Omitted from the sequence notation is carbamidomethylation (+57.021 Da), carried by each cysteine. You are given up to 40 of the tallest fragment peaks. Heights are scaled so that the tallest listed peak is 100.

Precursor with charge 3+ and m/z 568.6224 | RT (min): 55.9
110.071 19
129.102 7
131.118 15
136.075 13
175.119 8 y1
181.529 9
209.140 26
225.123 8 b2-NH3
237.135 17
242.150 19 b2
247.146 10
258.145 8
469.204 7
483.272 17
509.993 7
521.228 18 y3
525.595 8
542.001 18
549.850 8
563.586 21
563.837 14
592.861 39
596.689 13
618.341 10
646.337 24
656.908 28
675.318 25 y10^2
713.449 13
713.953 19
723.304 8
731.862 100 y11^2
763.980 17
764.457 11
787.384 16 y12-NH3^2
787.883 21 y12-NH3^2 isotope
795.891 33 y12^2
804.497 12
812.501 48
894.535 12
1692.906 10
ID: IQILERLDSDWCR
Estimated confidence: highly likely
PTMs: only the fixed ones
Precursor mass error: -0.4 ppm
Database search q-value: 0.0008
From protein: SH3 domain-containing protein 19 (SH3D19, Q5HYK7)
Stretches of unproven order: L4-D10, W11-C12

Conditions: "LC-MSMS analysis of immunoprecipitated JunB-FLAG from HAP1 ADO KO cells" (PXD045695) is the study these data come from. The sample material stems from Homo sapiens. Sample conditions: strain: HAP1; material: cells; genotype: ADO knockout, transfected with JUNB-FLAG plasmid; health: chronic myelogenous leukemia derived cell line; treatment: non-targeting control siRNA; dose: 25 nM siRNA; medium: IMDM; extract: JUNB-FLAG immunoprecipitation (Flag-Trap), Arg-C digest. Fragmentation by HCD; spectra measured on Orbitrap Eclipse.